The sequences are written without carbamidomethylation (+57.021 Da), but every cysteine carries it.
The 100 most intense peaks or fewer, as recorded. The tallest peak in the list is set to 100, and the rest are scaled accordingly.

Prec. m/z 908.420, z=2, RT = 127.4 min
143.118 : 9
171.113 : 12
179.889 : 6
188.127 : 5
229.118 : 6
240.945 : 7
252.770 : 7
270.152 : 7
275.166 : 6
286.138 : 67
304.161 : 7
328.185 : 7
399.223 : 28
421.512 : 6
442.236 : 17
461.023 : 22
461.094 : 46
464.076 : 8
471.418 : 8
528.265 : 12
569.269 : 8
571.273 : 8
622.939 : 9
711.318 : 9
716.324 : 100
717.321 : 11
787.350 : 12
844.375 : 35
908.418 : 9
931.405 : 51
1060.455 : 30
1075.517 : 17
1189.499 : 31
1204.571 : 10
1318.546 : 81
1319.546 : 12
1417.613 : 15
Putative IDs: {"AVDLVEEESGAPGEEQ[Deamidated]R": "99%"}
Modified residues: deamidation on Q16
Cleavages seen: 11 of 16
Species: Homo sapiens
Observed mass: 1814.825 Da
Order not shown by the fragments: A1-V2, P12-E15, Q16-R17
Fragment ions:
mz,ion
304.161,y2
716.324,y6
787.350,y7
844.375,y8
931.405,y9
1060.455,y10
1189.499,y11
1318.546,y12
1417.613,y13
171.113,b2
286.138,b3
399.223,b4
143.118,a2
908.418,parent(2+)
229.118,int(DL)
328.185,int(VDL)
717.321,y6 isotope
1319.546,y12 isotope

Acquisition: The sample originates from Homo sapiens. Conditions of this sample: strain: U2OS; material: whole cell lysate; method: SILAC (light vs heavy arginine), Q Exactive Top10 DDA. Digestion protease: trypsin. The fragments were produced by HCD.